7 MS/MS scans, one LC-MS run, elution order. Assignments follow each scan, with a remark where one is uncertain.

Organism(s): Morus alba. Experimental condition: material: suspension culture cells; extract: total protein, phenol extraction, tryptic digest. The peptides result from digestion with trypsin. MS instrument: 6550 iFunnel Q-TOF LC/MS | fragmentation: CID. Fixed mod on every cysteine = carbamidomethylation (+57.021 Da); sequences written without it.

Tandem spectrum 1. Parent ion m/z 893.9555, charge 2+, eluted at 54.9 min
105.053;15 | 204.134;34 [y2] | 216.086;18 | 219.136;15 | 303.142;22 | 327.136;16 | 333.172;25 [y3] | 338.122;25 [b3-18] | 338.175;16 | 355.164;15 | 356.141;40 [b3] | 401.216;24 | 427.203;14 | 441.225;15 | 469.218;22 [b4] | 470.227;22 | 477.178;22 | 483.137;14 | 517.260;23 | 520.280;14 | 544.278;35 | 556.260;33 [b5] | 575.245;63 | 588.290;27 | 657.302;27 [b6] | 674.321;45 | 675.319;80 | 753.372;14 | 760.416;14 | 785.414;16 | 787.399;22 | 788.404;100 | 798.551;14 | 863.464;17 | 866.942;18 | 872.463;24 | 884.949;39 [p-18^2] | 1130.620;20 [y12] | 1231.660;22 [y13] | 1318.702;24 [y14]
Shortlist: {"MSHISTGGGASLELLEGK": "90%"}
Molecular formula: C75H127N21O27S
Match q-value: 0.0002

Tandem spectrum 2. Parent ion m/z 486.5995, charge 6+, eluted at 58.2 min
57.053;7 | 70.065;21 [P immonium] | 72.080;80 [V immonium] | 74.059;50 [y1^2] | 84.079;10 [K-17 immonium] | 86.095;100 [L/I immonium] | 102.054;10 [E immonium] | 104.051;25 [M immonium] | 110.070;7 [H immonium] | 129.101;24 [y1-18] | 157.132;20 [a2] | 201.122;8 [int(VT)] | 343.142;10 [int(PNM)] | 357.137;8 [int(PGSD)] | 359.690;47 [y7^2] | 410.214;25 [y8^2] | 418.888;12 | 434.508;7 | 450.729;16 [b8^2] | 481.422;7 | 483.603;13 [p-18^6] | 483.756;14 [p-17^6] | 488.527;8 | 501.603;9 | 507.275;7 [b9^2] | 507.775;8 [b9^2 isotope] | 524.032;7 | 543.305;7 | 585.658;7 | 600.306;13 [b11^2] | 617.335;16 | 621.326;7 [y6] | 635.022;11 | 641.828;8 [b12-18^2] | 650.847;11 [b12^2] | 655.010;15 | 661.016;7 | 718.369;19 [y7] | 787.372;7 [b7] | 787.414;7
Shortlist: {"ALNDHHVLLEGTLLKPNMVTPGSDSKK": "90%"}
Molecular formula: C127H212N36O40S
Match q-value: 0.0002

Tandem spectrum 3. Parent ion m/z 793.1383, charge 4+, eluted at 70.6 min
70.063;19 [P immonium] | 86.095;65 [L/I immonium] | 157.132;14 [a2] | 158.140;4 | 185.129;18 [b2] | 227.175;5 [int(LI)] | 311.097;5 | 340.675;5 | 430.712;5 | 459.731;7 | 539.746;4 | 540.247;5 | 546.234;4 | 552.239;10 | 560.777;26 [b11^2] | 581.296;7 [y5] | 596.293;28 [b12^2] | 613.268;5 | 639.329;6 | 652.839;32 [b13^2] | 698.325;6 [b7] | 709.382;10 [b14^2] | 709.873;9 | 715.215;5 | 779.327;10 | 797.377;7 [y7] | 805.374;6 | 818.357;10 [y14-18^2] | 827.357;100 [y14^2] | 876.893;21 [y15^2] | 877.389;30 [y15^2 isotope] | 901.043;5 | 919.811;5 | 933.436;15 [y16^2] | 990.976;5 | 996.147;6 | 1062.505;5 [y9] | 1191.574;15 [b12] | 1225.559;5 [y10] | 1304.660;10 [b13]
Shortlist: {"ALMASHSPPLDALIVPSEDYHQSEYVSGR": "90%"}
Molecular formula: C139H213N37O46S
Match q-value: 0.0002

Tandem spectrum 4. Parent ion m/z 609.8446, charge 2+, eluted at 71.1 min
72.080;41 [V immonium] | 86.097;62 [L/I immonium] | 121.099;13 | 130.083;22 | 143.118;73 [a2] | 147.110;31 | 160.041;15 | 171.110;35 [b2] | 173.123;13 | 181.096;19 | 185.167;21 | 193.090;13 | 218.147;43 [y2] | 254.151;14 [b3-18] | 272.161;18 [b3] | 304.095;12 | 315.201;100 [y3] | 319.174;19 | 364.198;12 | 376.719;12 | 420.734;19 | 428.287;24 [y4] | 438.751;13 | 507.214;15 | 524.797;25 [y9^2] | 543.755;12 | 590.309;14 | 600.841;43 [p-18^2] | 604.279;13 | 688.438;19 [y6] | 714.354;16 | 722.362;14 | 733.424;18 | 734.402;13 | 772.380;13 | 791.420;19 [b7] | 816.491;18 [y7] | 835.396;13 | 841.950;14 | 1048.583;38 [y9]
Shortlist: {"AVTMQFLLPAK": "90%"}
Molecular formula: C57H95N13O14S
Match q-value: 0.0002

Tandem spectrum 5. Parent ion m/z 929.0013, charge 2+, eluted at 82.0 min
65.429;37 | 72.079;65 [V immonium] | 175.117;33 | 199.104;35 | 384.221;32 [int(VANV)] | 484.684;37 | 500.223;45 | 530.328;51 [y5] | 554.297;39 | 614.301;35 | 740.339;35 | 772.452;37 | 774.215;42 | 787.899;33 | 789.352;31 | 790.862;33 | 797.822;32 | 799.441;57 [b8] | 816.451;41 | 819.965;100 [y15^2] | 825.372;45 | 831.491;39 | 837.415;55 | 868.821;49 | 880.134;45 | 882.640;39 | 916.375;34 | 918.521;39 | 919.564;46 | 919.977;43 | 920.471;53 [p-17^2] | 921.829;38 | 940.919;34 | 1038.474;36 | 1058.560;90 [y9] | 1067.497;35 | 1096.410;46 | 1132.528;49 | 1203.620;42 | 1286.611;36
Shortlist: {"MSPLVSALHLYDVANVK": "60%"}

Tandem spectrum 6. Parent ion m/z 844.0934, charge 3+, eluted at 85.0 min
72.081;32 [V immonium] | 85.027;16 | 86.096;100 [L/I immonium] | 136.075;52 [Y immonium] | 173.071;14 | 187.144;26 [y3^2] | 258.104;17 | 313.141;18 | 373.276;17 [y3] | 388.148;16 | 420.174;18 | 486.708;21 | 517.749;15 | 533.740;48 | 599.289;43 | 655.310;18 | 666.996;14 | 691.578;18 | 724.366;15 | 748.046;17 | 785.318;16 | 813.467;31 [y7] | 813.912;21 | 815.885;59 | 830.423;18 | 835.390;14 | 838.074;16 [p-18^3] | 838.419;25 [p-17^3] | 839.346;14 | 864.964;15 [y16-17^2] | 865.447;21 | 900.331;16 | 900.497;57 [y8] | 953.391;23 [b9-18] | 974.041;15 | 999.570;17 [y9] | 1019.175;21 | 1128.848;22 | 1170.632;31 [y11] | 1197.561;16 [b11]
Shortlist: {"NPDDNTQVSLLYGNVSPDDILLK": "90%"}
Molecular formula: C110H176N28O40
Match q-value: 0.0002

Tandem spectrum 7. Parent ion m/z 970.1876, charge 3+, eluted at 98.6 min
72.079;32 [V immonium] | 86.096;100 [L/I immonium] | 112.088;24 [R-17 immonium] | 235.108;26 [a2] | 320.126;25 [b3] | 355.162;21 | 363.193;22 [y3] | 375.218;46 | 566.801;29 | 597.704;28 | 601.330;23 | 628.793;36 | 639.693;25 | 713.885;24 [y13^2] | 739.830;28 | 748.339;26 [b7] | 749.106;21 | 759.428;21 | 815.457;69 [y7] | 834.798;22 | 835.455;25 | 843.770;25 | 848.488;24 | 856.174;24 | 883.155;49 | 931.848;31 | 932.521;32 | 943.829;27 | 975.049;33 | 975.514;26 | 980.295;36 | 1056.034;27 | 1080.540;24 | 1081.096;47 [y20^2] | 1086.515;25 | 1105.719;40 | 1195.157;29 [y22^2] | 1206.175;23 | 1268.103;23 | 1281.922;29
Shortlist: {"DFGSIDILVHSLANGPEVTKPLLETSR": "60%"}